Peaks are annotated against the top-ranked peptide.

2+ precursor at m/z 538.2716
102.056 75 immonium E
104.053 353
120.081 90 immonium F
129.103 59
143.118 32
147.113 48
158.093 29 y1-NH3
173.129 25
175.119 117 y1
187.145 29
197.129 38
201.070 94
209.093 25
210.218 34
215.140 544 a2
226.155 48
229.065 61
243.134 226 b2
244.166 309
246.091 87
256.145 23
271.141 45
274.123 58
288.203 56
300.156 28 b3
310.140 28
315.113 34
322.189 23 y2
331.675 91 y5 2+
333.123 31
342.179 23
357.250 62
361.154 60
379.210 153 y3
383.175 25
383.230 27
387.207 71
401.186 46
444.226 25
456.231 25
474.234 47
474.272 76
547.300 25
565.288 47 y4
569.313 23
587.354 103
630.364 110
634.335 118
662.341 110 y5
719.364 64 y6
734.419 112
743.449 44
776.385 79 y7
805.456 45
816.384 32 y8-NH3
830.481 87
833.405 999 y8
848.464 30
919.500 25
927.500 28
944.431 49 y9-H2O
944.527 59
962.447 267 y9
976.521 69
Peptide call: LEGGGPWGFR
Conf.: near certain
Modifications: none | Calculated monoisotopic mass: 1074.5247 Da | Precursor mass error: +3.7 ppm | Intensity explained: 51% | Bonds covered: 9 of 9 | Source protein: PDZ and LIM domain protein 5-like isoform X1 (LOC116308055, A0A6P8J2Q6) | Observed mass: 1074.529 Da | Stretches of unproven order: none

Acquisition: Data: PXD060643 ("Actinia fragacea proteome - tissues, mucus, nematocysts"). The specimen is from Actinia fragacea. Recorded for this sample: extract: SDT buffer protein extract, trypsin digest. Digestion: trypsin. Measured on Q Exactive HF (HCD).